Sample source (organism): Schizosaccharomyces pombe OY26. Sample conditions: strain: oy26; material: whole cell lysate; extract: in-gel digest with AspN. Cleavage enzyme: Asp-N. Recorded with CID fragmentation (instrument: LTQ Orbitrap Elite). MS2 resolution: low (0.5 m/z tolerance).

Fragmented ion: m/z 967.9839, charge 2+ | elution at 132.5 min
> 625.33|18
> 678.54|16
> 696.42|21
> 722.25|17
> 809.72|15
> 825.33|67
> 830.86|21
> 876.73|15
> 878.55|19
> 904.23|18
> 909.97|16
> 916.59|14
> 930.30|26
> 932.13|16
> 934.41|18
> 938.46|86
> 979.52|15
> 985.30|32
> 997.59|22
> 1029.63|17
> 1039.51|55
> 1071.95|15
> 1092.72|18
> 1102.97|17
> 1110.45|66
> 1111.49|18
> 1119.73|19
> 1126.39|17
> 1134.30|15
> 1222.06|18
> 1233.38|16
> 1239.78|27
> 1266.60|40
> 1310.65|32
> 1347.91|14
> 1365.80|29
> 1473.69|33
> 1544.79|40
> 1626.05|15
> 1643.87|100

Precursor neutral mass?
Subtract 1.00728 from the m/z and multiply the result by 2: 1933.953 Da.

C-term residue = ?
S, serine.

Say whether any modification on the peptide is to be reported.
None to report.

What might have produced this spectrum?
#1 DEPVEVGVLTSIAYAVEGS - firm

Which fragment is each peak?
{"y6": 625.33, "y7": 696.42, "b8": 825.33, "b9": 938.46, "y10-H2O": 979.52, "y10": 997.59, "b10": 1039.51, "y11": 1110.45, "y11 13C": 1111.49, "b11": 1126.39, "b12": 1239.78, "y13": 1266.60, "b13": 1310.65, "y14": 1365.80, "b14": 1473.69, "b15": 1544.79, "b16": 1643.87}

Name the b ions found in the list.
b8, b9, b10, b11, b12, b13, b14, b15 and b16.

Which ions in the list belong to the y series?
y6, y7, y10, y11, y13 and y14.